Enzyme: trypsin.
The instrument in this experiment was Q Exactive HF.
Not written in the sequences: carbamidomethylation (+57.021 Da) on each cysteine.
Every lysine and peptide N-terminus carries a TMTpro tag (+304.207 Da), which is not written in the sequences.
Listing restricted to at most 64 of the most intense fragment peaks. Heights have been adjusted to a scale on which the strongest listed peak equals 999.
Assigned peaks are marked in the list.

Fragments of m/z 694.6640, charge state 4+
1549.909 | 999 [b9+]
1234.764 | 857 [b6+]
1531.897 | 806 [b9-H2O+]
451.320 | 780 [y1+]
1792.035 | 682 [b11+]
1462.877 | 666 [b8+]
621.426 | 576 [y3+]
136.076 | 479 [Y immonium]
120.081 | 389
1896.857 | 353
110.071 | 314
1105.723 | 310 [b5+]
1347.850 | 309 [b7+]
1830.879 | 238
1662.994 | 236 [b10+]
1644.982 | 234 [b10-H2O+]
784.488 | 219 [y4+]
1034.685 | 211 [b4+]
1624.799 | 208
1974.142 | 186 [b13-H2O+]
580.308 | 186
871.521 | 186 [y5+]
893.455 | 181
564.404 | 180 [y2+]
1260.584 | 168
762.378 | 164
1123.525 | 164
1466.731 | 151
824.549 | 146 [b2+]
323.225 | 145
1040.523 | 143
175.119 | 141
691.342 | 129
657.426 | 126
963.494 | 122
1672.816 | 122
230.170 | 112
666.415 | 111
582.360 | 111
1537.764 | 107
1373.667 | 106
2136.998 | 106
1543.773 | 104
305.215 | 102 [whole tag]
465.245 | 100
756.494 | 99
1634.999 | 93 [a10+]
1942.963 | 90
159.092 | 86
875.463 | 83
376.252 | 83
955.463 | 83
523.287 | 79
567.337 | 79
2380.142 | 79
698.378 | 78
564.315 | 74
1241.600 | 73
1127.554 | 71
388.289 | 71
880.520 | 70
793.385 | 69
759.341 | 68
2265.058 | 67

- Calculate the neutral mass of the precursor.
  Take the m/z, subtract 1.00728, multiply what remains by 4, and you get 2774.627 Da.

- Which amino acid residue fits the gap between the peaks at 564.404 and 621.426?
  The gap comes to 57.022. The residue that fits is glycine (G), residue mass 57.021.

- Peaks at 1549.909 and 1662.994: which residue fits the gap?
  A difference of 113.085 is observed; it matches leucine or isoleucine (L/I), residue mass 113.084.

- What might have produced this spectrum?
  SKPLAEIDSIELSYGIK, almost certain, 99%